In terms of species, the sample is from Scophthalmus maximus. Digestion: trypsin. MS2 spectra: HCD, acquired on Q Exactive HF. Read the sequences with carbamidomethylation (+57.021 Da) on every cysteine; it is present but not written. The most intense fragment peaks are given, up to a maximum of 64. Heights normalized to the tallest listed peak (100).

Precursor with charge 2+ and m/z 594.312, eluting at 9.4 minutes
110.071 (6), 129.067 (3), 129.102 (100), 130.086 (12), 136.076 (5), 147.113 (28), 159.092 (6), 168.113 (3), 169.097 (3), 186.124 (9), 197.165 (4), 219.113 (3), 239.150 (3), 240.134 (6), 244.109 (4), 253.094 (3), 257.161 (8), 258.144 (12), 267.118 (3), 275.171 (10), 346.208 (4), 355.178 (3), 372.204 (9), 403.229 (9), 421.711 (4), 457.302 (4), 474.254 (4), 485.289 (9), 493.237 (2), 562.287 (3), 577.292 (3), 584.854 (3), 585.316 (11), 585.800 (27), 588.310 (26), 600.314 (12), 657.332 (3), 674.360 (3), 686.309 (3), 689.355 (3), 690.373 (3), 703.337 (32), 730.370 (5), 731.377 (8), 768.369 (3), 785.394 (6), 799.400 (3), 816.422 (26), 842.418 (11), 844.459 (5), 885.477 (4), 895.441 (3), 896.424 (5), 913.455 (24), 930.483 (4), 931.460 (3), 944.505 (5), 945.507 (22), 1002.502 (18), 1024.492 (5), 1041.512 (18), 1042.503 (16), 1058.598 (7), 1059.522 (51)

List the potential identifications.
1) KGWLDGQGAQK (0.99)

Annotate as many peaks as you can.
129.067 is internal-GA, 129.102 is y1-H2O+, 130.086 is y1-NH3+, 147.113 is y1+, 159.092 is W immonium, 168.113 is b2-H2O+, 169.097 is b2-NH3+, 186.124 is b2+, 244.109 is internal-GW, 257.161 is y2-H2O+, 258.144 is y2-NH3+, 275.171 is y2+, 346.208 is y3+, 355.178 is b3-NH3+, 372.204 is b3+, 403.229 is y4+, 421.711 is b8++, 485.289 is b4+, 493.237 is y9-NH3++, 585.800 is p-NH3++, 588.310 is y6+, 600.314 is b5+, 657.332 is b6+, 686.309 is y7-NH3+, 703.337 is y7+, 768.369 is b7-NH3+, 785.394 is b7+, 799.400 is y8-NH3+, 816.422 is y8+, 842.418 is b8+, 895.441 is b9-H2O+, 896.424 is b9-NH3+, 913.455 is b9+, 1002.502 is y9+, 1024.492 is b10-NH3+, 1041.512 is b10+, 1042.503 is y10-NH3+, 1059.522 is y10+

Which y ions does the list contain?
y1, y2, y3, y4, y6, y7, y8, y9 and y10.